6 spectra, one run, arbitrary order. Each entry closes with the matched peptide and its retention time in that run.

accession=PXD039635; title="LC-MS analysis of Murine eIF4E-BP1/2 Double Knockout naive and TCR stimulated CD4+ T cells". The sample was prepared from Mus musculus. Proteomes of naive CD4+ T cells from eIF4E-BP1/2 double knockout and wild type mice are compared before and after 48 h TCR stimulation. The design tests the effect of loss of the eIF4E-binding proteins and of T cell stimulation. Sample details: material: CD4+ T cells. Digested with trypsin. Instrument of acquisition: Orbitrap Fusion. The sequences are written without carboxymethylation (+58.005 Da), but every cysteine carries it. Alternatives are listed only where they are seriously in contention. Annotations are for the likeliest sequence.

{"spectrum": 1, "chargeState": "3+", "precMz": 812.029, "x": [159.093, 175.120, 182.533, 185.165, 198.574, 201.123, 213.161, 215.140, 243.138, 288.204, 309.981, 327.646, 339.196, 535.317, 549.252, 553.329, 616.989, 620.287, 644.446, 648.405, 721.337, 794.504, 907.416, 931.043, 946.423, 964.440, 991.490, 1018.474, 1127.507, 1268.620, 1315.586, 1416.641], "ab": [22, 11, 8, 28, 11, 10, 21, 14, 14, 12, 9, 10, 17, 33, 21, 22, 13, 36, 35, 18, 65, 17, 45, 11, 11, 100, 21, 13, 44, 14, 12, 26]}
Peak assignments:
159.09: imm W
175.12: y1
185.17: a2
201.12: internal-VT
213.16: b2
549.25: y4
620.29: y5
721.34: y6
907.42: y7
946.42: y8-H2O
964.44: y8
1018.47: b9
1127.51: y9
1315.59: y11
1416.64: y12
Candidates, best first:
1) LVSSPCCIVTSTYGWTANMER: near certain, 99%
Recorded at 90.8 min

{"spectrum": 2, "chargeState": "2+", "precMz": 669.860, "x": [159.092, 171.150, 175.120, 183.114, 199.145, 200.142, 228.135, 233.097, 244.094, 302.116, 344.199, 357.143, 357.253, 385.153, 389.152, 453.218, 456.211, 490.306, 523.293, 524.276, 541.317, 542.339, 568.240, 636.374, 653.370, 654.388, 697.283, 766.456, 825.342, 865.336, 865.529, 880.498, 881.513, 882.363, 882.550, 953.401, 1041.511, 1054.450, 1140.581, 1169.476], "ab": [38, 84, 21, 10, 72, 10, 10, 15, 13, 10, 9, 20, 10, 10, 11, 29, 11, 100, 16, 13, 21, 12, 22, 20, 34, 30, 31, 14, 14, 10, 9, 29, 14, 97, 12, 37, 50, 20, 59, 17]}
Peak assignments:
171.15: a2
199.15: b2
200.14: internal-NL-CO
228.14: internal-NL
344.20: internal-PFV
389.15: internal-CNL
490.31: y4
653.37: y5
766.46: y6
880.50: y7
1041.51: y8
1140.58: y9
Candidates, best first:
1) VVVCNLYPFVK: near certain, 99%
Recorded at 77.6 min

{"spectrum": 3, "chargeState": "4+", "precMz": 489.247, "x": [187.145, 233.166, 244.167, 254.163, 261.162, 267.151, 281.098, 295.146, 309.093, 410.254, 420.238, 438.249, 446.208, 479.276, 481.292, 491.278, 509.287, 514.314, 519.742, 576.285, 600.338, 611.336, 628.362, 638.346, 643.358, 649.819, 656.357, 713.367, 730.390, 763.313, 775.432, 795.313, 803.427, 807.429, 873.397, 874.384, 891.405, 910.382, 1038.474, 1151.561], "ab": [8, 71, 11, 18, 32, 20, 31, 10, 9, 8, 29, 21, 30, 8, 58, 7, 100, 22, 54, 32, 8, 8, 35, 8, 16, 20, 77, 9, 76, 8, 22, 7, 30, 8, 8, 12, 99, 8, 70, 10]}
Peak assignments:
233.17: internal-FL-CO
244.17: y2
254.16: b2
261.16: internal-FL
267.15: internal-FF-CO
281.10: internal-FC-CO
295.15: internal-FF
309.09: internal-FC
410.25: a4
420.24: b4-H2O
438.25: b4
446.21: y7++
481.29: a5
491.28: b5-H2O
509.29: b5
514.31: y4
519.74: y8++
576.29: y9++
628.36: a6
638.35: b6-H2O
643.36: y5
649.82: y10++
656.36: b6
713.37: y6-NH3
730.39: y6
775.43: a7
803.43: b7
873.40: y7-H2O
874.38: y7-NH3
891.41: y7
1038.47: y8
1151.56: y9
Candidates, best first:
1) RPPSAFFLFCSENRPK: near certain, 99%
Recorded at 64.3 min

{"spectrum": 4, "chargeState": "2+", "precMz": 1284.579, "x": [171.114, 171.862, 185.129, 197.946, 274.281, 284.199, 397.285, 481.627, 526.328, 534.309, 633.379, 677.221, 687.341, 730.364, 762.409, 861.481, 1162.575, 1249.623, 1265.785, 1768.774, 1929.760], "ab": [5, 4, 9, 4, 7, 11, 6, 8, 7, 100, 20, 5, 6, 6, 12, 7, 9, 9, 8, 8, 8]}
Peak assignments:
185.13: b2
284.20: b3
397.29: b4
526.33: b5
534.31: y4
633.38: y5
762.41: y6
861.48: y7
1162.58: y10
1249.62: y11
1768.77: y15
1929.76: y16
Candidates, best first:
1) ALVLELCCNDESGEDVEVPYVR: near certain, 99%
Recorded at 89.6 min

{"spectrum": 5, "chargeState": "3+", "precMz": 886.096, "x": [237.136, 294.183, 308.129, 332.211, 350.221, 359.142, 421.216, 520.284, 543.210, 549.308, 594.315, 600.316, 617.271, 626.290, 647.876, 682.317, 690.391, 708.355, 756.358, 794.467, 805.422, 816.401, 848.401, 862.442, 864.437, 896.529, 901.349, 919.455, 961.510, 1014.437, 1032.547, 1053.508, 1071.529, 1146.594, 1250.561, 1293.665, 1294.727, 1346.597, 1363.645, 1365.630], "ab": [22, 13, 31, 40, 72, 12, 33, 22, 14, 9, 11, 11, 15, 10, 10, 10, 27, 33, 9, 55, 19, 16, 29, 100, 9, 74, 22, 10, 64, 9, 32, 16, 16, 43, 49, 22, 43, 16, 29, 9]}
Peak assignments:
237.14: b2
308.13: y2
332.21: b3-H2O
350.22: b3
359.14: internal-PM[Oxidation]N
421.22: y3
520.28: y4
543.21: internal-PNTDD
594.32: b5
617.27: b11-NH3++
690.39: y6
708.36: b6
805.42: y7
848.40: b15++
862.44: y8
919.46: b8
961.51: y9
1032.55: y10
1071.53: b10-CH4SO
1146.59: y11
1250.56: b11
1293.67: y12
1363.65: b12
Candidates, best first:
1) HVIPM[Oxidation]NPNTDDLFNAVGDGIVLCK: near certain, 99%
Recorded at 82.3 min

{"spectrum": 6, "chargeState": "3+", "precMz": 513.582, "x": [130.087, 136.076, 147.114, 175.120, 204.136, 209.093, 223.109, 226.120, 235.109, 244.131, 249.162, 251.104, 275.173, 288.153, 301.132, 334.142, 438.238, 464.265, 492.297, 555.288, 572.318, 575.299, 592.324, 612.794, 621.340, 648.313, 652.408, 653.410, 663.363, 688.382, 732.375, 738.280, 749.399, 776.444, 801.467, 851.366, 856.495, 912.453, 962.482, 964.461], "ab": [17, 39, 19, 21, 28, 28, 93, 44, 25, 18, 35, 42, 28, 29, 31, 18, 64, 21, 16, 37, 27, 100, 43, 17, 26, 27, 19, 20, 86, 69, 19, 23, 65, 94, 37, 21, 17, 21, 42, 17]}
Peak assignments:
130.09: y1-NH3
136.08: imm Y
147.11: y1
204.14: y2
226.12: b2-H2O
235.11: internal-YA
244.13: b2
275.17: y3
288.15: y5++
301.13: internal-HY
334.14: internal-ADF
438.24: y4
575.30: y5
612.79: y10++
648.31: y11++
688.38: y6
738.28: b6
801.47: y7
851.37: b7
962.48: y8
Candidates, best first:
1) DKADFCIIHYAGK: near certain, 99%
Recorded at 53.4 min